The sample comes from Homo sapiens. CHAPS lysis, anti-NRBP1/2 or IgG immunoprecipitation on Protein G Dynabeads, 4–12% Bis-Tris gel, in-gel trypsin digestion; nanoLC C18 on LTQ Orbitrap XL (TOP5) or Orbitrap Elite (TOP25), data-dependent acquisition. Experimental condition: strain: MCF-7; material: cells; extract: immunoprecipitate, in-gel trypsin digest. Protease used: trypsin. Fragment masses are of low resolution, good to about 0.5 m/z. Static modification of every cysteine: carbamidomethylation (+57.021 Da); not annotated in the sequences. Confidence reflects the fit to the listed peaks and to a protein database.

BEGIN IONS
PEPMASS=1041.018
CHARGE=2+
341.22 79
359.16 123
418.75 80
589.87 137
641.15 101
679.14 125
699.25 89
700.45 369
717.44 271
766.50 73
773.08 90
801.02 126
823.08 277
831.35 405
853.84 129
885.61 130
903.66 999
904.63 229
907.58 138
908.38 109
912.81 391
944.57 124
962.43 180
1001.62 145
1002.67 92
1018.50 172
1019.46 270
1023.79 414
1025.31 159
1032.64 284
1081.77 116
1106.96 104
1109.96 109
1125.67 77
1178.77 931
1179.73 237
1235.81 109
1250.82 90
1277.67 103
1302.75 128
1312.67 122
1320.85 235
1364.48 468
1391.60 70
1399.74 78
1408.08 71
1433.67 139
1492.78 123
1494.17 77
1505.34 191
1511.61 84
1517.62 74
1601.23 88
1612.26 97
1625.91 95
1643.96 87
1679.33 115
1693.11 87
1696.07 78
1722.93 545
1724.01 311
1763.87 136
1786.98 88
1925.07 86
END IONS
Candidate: SAVYPLLYRDGEQTEPSR
Certainty: near certain, 99%
Elemental formula: C91H141N25O31
Calculated mass: 2080.0225 Da
Intensity explained: 47%
Backbone bonds with an ion: 9 of 17
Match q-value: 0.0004
From protein: Nuclear receptor corepressor 2 (NCOR2, Q9Y618)
Organism: Homo sapiens
Residues the ladder does not order: S1-V3, P5-Y8, T14-E15, P16-R18
Ion assignments:
m/z 341.22: y(3)-H2O
m/z 359.16: y(3)
m/z 589.87: b(10)(2+)
m/z 700.45: y(6)-NH3
m/z 717.44: y(6)
m/z 831.35: y(14)(2+)
m/z 903.66: y(8) or y(15)-H2O(2+)
m/z 907.58: b(8)
m/z 912.81: y(15)(2+)
m/z 1018.50: y(9)
m/z 1178.77: b(10)
m/z 1179.73: b(10) iso1
m/z 1235.81: b(11)
m/z 1433.67: y(12)-NH3
m/z 1492.78: b(13)
m/z 1643.96: y(14)-NH3
m/z 1722.93: b(15)
m/z 1724.01: b(15) iso1